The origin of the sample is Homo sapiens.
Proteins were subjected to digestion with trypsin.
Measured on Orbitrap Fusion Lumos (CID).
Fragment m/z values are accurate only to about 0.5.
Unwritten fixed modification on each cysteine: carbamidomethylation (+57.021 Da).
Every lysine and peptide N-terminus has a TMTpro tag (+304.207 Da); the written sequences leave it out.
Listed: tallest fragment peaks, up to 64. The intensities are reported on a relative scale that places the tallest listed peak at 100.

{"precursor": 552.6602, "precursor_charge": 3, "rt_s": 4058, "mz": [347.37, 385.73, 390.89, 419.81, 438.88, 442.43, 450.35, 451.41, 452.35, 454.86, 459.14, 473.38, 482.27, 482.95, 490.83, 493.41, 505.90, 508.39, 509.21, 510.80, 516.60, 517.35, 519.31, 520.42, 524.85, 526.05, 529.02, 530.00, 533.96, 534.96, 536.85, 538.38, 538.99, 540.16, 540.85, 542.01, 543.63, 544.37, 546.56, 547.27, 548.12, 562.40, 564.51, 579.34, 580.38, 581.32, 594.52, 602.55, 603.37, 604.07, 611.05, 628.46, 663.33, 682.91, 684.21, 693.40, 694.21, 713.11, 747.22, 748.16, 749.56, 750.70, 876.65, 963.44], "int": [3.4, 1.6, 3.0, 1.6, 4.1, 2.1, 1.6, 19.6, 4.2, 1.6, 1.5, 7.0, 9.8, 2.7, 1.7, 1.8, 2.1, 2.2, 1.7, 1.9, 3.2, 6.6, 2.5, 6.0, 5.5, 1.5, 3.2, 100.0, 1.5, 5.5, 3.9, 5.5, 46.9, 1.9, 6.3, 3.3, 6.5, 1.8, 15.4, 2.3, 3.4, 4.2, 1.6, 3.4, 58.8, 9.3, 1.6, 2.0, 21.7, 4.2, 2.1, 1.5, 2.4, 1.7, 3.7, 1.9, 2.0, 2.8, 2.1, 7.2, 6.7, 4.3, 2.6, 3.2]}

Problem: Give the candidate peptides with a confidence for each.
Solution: LLGCQSIEK
Match confidence: very strong

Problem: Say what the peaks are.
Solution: 390.89 y(4)²⁺ | 451.41 y(1) | 452.35 y(1) 13C | 482.27 b(6)²⁺ | 530.00 b(7)-H2O²⁺ | 534.96 y(6)²⁺ | 538.99 b(7)²⁺ | 546.56 p-H2O³⁺ | 562.40 y(2)-H2O | 580.38 y(2) | 581.32 y(2) 13C | 603.37 b(8)²⁺ | 876.65 b(5) | 963.44 b(6)

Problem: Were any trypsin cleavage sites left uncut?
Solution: Count: 0.

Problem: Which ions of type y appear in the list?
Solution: y1, y2, y4 and y6.

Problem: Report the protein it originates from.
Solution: Protein ELYS (AHCTF1, Q8WYP5), residues 351 to 359.